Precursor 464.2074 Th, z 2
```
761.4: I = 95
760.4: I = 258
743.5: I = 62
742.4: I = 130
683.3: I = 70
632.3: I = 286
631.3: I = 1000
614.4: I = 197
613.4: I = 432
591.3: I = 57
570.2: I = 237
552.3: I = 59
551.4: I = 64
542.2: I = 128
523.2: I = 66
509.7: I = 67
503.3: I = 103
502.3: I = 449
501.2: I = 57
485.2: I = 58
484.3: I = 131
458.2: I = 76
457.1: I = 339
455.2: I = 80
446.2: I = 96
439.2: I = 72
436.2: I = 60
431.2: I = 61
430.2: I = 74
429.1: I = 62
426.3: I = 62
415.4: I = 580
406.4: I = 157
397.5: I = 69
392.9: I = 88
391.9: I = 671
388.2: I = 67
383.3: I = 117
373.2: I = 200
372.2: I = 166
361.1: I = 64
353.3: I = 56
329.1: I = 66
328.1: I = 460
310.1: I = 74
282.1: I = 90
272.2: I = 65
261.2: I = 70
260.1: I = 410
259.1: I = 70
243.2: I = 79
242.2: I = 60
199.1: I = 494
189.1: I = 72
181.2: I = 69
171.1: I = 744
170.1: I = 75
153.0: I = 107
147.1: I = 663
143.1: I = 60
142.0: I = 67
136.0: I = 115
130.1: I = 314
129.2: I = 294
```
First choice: ES[Phospho]EELLK - strong or ES[Phospho]EEILK - very weak
These differ only by I and L, which have the same mass.
Precursor error: +0.5 ppm
Order not shown by the fragments: E1-S2
Peak identities (best match): y1 (147.1); y2 (260.1); y3 (373.2); y4 (502.3); y5 (631.3); y1-H2O (129.2); y2-H2O (242.2); y4-H2O (484.3); b2-H3PO4 (199.1); b3-H3PO4 (328.1); b4-H3PO4 (457.1); b5-H3PO4 (570.2); b6-H3PO4 (683.3); precursor-H3PO4 2+ (415.4); precursor-H2O 2+ (455.2); b4-H3PO4 13C (458.2); y4 13C (503.3); y5 13C (632.3)

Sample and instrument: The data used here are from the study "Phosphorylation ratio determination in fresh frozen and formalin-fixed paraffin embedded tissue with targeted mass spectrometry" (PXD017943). Species sampled: Homo sapiens. Data acquired on Orbitrap Fusion Lumos. Fragment tolerance: 0.5 m/z.